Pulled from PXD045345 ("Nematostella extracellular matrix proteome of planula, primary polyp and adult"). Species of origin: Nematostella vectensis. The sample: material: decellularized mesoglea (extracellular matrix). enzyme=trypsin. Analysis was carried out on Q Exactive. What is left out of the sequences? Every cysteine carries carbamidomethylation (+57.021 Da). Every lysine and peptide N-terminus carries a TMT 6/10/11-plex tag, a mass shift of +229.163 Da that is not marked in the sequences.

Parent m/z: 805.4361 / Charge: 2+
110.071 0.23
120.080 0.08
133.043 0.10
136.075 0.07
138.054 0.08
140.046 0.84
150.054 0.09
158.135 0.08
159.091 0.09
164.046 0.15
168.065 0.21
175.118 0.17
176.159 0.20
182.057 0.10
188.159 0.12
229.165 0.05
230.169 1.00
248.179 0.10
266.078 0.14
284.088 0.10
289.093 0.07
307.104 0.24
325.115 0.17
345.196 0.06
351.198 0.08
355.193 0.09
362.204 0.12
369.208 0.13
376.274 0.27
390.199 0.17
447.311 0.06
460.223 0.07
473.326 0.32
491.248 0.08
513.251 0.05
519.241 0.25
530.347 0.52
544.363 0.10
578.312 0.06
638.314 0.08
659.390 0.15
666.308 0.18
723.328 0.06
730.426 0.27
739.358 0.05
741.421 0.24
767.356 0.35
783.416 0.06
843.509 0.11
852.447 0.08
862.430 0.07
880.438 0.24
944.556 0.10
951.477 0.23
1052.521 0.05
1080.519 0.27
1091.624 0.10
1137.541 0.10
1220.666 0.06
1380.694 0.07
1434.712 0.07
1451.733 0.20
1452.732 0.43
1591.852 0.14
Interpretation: CEFTIAEGPK (very strong, 99%)
Mods: only the fixed ones
Calculated mass: 1608.8587 Da
Precursor mass error: -0.7 ppm
Explained intensity: 51%
Bond coverage: 9 of 9
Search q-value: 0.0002
Organism: Nematostella vectensis
Observed mass: 1608.858 Da
Peak annotations: 376.274 y1 | 473.326 y2 | 530.347 y3 | 659.390 y4 | 730.426 y5 | 843.509 y6 | 944.556 y7 | 1091.624 y8 | 1220.666 y9 | 390.199 b1 | 519.241 b2 | 666.308 b3 | 767.356 b4 | 880.438 b5 | 951.477 b6 | 1080.519 b7 | 1137.541 b8 | 862.430 b5-H2O | 362.204 a1 | 491.248 a2 | 638.314 a3 | 739.358 a4 | 852.447 a5 | 1052.521 a7 | 120.080 imm(F) | 133.043 imm(C(cam)) | 230.169 tag ion